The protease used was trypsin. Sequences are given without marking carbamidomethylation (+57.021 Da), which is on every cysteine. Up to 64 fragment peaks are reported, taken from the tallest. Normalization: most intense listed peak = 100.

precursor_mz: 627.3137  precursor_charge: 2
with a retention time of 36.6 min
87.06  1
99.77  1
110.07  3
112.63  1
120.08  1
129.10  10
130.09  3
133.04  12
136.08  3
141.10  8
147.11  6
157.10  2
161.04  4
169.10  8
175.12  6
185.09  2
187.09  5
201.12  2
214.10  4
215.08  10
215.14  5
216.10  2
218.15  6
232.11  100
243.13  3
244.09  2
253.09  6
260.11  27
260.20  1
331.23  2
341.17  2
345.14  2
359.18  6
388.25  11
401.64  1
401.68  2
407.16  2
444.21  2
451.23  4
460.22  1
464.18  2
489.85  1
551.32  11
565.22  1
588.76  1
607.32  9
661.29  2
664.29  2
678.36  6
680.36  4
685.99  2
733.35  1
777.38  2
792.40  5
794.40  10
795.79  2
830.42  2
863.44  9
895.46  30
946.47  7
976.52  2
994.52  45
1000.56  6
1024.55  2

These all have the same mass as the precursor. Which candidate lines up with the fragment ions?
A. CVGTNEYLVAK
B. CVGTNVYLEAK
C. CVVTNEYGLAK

CVVTNEYGLAK, option C. The counts of b and y ions that match are 4 for A, 4 for B and 12 for C.

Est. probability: 0.99
Labelled peaks: 87.06 -> N immonium, 129.10 -> y_1-H2O, 130.09 -> y_1-NH3, 133.04 -> a_1, 136.08 -> Y immonium, 147.11 -> y_1, 201.12 -> y_2-NH3, 216.10 -> internal TN, 218.15 -> y_2, 232.11 -> a_2, 244.09 -> internal NE, 260.11 -> b_2, 331.23 -> y_3, 341.17 -> b_3-H2O, 345.14 -> internal TNE, 359.18 -> b_3, 388.25 -> y_4, 407.16 -> internal NEY, 460.22 -> b_4, 464.18 -> internal NEYG, 551.32 -> y_5, 680.36 -> y_6, 777.38 -> y_7-NH3, 794.40 -> y_7, 895.46 -> y_8, 976.52 -> y_9-H2O, 994.52 -> y_9